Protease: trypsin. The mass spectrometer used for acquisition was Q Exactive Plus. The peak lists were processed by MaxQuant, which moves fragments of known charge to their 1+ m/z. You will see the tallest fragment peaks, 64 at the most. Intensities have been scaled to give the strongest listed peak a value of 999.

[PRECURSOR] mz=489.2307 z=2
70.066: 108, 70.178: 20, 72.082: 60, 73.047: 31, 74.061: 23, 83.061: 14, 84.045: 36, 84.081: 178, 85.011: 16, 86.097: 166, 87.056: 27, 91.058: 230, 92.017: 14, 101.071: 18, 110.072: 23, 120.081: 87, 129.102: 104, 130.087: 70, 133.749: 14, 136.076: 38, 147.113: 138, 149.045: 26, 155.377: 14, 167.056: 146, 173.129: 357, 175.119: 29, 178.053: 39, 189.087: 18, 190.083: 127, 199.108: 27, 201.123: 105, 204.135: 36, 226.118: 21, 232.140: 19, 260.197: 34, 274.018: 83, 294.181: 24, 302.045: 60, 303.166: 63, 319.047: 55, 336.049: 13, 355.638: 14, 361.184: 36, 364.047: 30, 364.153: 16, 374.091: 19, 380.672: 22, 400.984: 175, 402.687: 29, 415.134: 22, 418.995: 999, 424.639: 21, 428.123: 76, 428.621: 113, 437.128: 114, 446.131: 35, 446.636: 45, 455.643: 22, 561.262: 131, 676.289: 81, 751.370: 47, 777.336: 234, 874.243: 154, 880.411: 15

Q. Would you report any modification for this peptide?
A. No modification to report.

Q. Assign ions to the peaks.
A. y1 +R 175.12, y2 +G 232.14, y3 +E 361.18, y5 +AE 561.26, y6 +D 676.29, y7 +T 777.34, b2 +SL 201.12, a2 173.13, immonium T 74.06, immonium E-18 84.05, immonium L/I 86.10

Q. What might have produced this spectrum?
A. SLTDAEEGR (0.99)